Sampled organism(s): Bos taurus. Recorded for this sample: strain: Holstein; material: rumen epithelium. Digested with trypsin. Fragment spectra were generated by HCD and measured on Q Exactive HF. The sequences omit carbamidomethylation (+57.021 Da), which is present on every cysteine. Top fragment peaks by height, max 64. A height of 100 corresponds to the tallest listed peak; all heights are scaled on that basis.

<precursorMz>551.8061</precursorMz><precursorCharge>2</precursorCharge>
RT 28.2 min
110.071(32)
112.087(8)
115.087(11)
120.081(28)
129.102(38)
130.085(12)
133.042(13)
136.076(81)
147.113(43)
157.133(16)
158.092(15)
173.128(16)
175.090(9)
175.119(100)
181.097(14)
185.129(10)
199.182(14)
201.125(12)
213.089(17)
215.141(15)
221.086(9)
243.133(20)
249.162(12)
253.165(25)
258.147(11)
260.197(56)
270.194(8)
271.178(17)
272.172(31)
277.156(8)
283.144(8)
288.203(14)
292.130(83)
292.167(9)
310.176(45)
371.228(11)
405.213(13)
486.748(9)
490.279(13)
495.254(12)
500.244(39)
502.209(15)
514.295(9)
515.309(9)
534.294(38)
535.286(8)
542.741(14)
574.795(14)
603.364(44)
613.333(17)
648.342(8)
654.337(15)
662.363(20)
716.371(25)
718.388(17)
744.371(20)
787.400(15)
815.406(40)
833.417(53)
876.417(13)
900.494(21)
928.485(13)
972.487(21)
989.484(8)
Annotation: 112.087 immonium R-NH3, 158.092 y1-NH3, 175.119 y1, 253.165 b2-NH3, 270.194 b2, 271.178 y2-NH3, 288.203 y2, 486.748 y8-NH3^2, 490.279 y4, 500.244 b4, 603.364 y5, 613.333 b5, 716.371 a6, 718.388 y6, 744.371 b6, 815.406 b7, 833.417 y7, 900.494 a8, 928.485 b8, 972.487 y8-NH3
Possible sequences:
1) LRDDIMALR - very strong
Mods: none
Elemental formula: C46H83N15O14S
Calculated monoisotopic mass: 1101.5965 Da
Precursor mass error: +1.1 ppm
Share of listed intensity explained: 37%
Backbone bonds with an ion: 7 of 8
Organism: Bos taurus
Precursor neutral mass: 1101.598 Da
Residues whose order the peaks leave open: L1-R2